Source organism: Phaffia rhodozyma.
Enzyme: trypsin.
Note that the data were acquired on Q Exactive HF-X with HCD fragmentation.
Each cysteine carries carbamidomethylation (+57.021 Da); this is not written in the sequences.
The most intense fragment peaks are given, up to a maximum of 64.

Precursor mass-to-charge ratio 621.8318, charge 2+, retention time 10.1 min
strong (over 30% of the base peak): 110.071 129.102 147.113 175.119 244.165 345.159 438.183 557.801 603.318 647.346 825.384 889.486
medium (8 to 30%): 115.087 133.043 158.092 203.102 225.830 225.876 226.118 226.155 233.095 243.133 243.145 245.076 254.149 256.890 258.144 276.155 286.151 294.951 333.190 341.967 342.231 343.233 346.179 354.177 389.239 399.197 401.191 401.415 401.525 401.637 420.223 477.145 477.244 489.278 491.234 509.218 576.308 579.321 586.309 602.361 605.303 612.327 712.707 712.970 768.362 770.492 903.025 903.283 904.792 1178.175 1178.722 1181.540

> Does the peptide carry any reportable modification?
Yes. On the peptide: a diglycine remnant of ubiquitin on K5.

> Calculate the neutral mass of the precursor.
That works out to 1241.649 Da: (m/z − 1.00728) × 2.

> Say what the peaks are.
158.092 -> y1-17, 175.119 -> y1, 226.118 -> b3, 354.177 -> b4, 489.278 -> y4, 557.801 -> y9(2+), 576.308 -> y5, 586.309 -> y10(2+), 647.346 -> y6, 889.486 -> y7

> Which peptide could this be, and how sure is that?
- AGPQK[GG]ASSNIR, 99%

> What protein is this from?
Ca2-dependent lipid-binding protein CLB1/vesicle protein vp115/Granuphilin A, contains C2 domain (A0A0F7STR5), residues 1277 to 1287.

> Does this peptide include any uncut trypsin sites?
None were missed.

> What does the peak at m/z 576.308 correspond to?
m/z 576.308 is identified as y5, representing the last 5 residues (SSNIR), charge 1+.